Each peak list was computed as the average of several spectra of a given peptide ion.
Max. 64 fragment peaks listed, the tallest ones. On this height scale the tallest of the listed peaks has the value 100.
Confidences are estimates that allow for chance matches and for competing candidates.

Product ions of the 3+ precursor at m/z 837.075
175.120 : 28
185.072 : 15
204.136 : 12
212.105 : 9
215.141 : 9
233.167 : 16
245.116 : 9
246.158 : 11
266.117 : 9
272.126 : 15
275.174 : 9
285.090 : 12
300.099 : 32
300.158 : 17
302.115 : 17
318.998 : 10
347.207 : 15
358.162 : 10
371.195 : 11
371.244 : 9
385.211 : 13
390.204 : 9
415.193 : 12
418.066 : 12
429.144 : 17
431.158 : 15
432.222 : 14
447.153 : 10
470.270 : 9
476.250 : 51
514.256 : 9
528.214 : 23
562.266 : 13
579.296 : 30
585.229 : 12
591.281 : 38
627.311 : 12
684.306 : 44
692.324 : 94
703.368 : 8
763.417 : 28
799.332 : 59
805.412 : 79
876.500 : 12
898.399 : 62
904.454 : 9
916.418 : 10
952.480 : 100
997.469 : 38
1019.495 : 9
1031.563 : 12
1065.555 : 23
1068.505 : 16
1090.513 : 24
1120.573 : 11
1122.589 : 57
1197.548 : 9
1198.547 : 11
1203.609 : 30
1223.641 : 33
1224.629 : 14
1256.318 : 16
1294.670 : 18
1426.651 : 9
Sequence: WDEVG(+15.99)VDVVAEATGLFLTDETAR [secure, 99%]
Molecular formula: C110H169N27O40 | Monoisotopic mass: 2508.2020 Da | Share of listed intensity explained: 67% | Protein match: Glyceraldehyde-3-phosphate dehydrogenase A (gapA, P0A9B2) | Position in protein: 85-107 | Species: Escherichia coli | Residues whose order the peaks leave open: W1-D2, V4-V6, D7-V8, V9-E11
Explained peaks: y8 at 952.480, y6 at 692.324, y7 at 805.412, b8-H2O at 898.399, b7-H2O at 799.332, y10 at 1122.589, y4 at 476.250, b6-H2O at 684.306, y5 at 591.281, b9-H2O at 997.469, y11 at 1223.641, y1 at 175.120, y9 at 1065.555, y12 at 1294.670, b2 at 302.115, internal VAE at 300.158, b10-H2O at 1068.505, b3 at 431.158, y3 at 347.207, internal AEA at 272.126, y11 iso1 at 1224.629, internal DVVA at 385.211, b5-H2O at 585.229, b11-H2O iso1 at 1198.547, internal VAEA at 371.195, y2 at 246.158, b8 at 916.418, y17²⁺ at 904.454, b14-H2O at 1426.651, internal LT at 215.141, b11-H2O at 1197.548, y13-H2O²⁺ at 703.368

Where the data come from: Sample: Escherichia coli. Fragment ions were generated by HCD.